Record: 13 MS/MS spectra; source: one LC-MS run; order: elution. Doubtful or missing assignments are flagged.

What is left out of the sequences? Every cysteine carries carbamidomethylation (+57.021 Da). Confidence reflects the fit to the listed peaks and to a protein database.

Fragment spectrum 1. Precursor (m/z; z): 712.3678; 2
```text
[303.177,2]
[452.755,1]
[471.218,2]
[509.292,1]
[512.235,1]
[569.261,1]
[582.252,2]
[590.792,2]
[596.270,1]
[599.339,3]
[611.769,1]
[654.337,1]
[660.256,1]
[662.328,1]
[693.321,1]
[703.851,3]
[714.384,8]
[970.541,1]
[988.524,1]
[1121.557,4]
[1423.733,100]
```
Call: none found
Neutral mass: 1422.721 Da

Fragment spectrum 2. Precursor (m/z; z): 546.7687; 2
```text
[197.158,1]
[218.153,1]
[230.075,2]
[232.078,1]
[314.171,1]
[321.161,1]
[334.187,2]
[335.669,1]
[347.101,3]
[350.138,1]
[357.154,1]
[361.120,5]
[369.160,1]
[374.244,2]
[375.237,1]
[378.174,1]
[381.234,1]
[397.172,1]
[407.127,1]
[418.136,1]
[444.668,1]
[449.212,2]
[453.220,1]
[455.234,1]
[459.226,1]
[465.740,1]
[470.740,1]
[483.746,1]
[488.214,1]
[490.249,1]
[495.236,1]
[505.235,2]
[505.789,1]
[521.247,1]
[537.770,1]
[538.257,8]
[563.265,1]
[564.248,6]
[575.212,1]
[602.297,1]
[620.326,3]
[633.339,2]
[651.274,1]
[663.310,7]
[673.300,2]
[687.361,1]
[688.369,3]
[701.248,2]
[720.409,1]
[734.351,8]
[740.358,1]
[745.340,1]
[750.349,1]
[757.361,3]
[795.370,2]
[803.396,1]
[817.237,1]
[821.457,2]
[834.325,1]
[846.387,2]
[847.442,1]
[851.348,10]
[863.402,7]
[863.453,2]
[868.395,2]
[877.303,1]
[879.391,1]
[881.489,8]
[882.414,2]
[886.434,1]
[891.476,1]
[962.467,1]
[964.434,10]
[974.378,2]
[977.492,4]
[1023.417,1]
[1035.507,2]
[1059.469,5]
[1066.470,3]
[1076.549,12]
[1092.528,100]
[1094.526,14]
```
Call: no peptide assigned
Neutral mass: 1091.523 Da
Part of the spectrum fits: ACEAVDACAK, 2+, precursor 547.74. Ions: b3+ 361.120, y5+ 564.248, y6+ 663.310, y7+ 734.351, y9+ 1023.417

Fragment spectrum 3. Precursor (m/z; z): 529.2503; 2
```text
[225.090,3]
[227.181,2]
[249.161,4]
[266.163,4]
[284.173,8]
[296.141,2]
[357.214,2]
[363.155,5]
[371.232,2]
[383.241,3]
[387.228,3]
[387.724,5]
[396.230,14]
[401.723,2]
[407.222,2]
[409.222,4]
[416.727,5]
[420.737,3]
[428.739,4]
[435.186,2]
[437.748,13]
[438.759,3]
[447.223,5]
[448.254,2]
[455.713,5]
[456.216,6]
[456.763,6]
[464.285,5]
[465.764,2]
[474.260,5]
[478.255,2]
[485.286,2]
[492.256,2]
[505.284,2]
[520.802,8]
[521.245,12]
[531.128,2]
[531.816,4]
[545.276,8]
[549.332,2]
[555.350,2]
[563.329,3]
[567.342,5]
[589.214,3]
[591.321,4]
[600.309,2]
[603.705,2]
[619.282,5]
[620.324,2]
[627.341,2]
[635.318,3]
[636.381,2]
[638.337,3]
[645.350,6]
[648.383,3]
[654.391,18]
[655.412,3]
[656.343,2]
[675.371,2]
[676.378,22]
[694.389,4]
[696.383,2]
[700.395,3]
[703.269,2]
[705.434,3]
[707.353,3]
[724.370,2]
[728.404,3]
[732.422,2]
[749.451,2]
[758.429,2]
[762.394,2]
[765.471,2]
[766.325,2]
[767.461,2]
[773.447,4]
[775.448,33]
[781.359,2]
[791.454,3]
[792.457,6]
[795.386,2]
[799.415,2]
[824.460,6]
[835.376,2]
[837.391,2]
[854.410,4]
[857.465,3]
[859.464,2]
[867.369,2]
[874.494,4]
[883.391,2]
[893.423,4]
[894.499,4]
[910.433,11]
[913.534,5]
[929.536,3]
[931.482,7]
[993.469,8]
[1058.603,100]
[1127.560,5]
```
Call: unidentified
Neutral mass: 1056.486 Da

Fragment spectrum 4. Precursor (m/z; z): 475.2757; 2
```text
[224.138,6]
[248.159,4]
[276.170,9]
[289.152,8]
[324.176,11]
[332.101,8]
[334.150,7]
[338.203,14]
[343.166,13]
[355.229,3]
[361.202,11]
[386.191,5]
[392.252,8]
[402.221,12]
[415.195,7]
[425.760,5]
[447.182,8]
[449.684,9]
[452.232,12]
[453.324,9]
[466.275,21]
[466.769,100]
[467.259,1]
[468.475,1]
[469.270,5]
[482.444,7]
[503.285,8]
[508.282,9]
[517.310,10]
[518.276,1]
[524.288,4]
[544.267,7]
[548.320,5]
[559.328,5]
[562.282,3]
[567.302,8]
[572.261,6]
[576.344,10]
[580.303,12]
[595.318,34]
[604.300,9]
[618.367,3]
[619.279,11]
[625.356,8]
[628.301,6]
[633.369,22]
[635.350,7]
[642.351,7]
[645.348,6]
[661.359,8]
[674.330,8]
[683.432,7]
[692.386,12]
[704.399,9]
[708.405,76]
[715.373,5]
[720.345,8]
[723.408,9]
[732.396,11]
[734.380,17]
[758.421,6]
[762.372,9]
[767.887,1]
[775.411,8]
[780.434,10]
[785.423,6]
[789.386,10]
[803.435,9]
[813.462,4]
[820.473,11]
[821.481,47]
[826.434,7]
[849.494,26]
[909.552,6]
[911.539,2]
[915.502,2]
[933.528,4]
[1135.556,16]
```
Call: unidentified
Neutral mass: 948.537 Da

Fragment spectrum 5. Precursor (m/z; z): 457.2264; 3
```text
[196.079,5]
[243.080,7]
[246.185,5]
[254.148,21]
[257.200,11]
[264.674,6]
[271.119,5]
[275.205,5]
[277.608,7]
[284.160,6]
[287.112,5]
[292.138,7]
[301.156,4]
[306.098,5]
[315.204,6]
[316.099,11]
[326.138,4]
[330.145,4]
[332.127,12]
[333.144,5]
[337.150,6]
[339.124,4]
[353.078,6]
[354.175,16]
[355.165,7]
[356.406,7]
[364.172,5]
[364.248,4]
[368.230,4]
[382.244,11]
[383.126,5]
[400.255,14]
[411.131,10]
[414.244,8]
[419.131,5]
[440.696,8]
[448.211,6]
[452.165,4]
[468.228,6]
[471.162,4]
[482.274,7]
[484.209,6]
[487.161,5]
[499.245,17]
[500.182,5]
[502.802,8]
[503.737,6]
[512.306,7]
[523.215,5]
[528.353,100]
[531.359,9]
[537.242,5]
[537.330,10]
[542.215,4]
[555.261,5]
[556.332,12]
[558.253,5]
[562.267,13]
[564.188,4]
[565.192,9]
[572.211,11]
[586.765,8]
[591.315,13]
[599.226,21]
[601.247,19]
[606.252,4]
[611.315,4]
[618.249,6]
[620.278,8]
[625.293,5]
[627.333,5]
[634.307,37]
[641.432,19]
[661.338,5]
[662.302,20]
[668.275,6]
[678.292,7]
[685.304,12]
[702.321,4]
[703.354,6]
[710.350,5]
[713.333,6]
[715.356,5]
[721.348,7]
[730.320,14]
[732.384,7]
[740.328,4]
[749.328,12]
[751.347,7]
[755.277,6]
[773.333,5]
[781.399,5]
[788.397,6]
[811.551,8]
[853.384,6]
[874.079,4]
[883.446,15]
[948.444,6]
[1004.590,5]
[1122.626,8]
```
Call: not identified
Neutral mass: 1368.657 Da

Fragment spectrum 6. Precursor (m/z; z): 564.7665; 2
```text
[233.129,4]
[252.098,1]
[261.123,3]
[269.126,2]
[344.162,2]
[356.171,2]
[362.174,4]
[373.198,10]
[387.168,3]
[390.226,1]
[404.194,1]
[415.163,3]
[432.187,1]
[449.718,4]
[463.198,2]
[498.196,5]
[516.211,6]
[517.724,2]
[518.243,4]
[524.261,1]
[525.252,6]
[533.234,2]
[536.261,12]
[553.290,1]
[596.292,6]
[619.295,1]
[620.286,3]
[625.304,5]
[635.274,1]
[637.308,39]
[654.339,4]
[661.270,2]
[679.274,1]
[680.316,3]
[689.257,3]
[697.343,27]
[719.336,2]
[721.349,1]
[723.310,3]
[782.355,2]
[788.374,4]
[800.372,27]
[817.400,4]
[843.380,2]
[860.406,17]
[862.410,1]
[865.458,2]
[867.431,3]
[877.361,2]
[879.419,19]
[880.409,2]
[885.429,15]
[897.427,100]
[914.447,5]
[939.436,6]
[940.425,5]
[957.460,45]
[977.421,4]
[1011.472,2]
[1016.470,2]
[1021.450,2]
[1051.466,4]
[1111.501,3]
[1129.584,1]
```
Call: unknown
Neutral mass: 1127.518 Da

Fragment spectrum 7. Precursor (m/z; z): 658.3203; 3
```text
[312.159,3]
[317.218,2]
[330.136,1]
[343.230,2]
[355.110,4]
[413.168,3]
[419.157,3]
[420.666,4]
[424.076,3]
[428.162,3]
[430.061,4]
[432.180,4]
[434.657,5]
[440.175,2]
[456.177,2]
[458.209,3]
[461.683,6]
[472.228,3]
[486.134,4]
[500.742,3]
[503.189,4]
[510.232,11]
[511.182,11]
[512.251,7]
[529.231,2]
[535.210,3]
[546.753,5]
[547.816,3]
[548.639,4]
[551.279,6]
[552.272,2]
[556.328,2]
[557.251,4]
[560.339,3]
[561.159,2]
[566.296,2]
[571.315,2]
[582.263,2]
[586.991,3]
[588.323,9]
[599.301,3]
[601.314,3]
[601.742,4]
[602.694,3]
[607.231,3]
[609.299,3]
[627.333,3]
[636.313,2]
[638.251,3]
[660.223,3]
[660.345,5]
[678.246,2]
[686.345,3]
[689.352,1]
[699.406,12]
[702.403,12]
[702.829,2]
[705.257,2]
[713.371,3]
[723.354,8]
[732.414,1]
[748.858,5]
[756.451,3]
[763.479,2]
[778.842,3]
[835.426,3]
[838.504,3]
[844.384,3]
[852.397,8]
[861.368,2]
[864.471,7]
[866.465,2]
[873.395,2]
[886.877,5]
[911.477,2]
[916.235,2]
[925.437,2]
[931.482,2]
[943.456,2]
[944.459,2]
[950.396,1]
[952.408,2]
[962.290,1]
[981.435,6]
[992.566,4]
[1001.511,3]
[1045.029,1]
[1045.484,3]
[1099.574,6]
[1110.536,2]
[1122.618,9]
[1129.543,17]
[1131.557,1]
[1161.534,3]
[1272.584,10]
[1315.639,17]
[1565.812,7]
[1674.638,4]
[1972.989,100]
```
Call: no reliable match
Neutral mass: 1971.939 Da
Part of the spectrum fits: RFNAVIYKEENVYGDR, 3+, precursor 658.33. Ions: y4+ 510.232, b5+ 588.323, y5+ 609.299, b7+ 864.471, b8+ 992.566, y10+ 1272.584

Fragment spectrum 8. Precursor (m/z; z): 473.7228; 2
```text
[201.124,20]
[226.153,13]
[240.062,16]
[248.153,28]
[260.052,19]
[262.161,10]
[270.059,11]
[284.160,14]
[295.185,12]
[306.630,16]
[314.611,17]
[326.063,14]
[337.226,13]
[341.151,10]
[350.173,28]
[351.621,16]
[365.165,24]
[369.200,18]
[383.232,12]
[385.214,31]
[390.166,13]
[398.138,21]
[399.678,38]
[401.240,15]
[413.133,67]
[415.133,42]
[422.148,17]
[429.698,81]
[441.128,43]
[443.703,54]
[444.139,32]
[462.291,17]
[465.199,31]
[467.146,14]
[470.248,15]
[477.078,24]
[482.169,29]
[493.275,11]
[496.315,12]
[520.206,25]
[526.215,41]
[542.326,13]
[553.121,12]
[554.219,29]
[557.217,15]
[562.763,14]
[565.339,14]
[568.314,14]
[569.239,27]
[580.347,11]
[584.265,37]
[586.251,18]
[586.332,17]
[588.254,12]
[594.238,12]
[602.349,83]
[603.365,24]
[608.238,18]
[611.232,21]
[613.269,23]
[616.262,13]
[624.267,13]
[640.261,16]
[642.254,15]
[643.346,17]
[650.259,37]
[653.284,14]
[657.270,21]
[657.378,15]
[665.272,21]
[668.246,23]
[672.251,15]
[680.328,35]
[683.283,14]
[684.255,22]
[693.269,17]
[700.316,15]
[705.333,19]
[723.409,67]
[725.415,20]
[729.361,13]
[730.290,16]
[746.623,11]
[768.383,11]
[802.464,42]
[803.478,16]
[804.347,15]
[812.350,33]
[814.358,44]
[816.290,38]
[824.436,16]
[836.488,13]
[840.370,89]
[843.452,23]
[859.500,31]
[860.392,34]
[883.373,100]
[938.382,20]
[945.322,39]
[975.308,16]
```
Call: unidentified
Neutral mass: 945.431 Da

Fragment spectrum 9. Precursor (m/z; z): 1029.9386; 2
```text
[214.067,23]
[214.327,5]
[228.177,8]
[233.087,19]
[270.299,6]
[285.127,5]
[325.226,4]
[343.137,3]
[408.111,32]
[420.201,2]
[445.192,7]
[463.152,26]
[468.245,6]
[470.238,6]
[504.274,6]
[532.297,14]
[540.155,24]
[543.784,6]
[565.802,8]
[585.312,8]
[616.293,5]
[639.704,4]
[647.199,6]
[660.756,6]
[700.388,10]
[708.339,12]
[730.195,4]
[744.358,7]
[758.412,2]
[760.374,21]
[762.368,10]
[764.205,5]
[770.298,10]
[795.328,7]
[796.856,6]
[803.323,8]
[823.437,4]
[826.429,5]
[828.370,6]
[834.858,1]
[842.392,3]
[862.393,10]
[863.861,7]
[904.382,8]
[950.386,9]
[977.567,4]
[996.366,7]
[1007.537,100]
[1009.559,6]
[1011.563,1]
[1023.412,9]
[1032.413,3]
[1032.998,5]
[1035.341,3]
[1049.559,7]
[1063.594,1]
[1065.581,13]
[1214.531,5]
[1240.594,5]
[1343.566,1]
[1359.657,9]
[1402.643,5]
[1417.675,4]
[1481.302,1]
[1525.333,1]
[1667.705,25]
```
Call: unassigned
Neutral mass: 2057.863 Da

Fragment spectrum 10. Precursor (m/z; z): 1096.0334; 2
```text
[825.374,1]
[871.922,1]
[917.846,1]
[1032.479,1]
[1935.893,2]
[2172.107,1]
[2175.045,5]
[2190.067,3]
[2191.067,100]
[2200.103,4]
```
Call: unassigned
Neutral mass: 2190.052 Da

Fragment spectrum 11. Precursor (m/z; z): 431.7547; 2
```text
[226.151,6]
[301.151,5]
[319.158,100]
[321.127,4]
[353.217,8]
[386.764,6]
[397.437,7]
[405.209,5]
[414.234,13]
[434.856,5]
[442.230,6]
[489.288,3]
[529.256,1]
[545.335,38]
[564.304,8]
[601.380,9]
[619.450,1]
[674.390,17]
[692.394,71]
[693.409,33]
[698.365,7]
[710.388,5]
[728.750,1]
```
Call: VAFSLTPK (0.70) or anything else (0.30)
Neutral mass: 861.495 Da
Explained peaks:
b4+	405.209
y5+	545.335
y6-H2O+	674.390
y6+	692.394

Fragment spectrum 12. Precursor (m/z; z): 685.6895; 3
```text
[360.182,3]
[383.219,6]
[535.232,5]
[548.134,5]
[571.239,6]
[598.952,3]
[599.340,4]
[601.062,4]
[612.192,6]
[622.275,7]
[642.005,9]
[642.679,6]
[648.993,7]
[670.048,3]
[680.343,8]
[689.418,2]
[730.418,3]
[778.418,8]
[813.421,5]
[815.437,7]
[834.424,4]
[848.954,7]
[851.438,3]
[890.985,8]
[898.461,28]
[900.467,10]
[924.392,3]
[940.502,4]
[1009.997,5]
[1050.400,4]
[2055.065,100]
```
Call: no confident match
Neutral mass: 2054.047 Da

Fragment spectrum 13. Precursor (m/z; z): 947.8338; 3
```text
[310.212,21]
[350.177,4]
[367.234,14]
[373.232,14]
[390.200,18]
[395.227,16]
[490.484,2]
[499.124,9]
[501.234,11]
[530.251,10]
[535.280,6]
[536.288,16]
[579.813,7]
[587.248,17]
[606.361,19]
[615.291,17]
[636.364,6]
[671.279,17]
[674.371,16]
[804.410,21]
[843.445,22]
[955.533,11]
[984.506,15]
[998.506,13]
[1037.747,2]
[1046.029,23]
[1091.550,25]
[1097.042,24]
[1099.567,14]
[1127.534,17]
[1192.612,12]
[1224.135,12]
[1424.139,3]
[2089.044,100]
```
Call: unidentified
Neutral mass: 2840.480 Da

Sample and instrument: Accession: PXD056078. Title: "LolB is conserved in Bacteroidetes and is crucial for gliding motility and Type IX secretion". The analysed material came from Flavobacterium johnsoniae. Outer membrane fractions of Flavobacterium johnsoniae wild type and lolA1 or lolB1 deletion strains grown in rich CYE medium were compared by label-free proteomics. The aim was to see which outer membrane proteins and lipoproteins, especially gliding and Type IX secretion components, depend on LolA1 and LolB1. Proteins were proteolysed with trypsin. What were the spectra measured on? timsTOF Pro.